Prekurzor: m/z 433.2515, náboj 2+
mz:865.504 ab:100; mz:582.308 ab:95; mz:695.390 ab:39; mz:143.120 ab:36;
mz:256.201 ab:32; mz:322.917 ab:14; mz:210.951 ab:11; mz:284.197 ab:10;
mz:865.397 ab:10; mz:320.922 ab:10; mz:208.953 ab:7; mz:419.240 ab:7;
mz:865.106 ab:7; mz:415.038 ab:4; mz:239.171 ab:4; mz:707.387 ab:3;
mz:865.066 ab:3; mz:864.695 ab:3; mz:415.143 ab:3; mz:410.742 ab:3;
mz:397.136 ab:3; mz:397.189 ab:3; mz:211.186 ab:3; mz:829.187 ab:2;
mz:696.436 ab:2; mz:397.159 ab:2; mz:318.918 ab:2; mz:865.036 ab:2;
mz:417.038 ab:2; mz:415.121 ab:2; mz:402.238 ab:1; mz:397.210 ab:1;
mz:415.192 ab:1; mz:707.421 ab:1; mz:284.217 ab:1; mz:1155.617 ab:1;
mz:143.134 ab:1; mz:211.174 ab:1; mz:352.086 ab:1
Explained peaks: y3 (419.240), y4 (582.308), y5 (695.390), b3 (284.197), a2 (143.120), a3 (256.201)
Candidate: VALYMLR
Match probability: 75%
Alternatives: something else (prob. 25%)
Neutral mass: 864.488 Da

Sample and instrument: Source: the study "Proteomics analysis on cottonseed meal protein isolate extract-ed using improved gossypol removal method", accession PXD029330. The biological material was derived from Gossypium hirsutum. Recorded for this sample: material: cottonseed meal protein isolate; treatment: gossypol removal (phosphoric acid in ethanol). The proteins underwent trypsin digestion. Data acquired on TripleTOF 6600.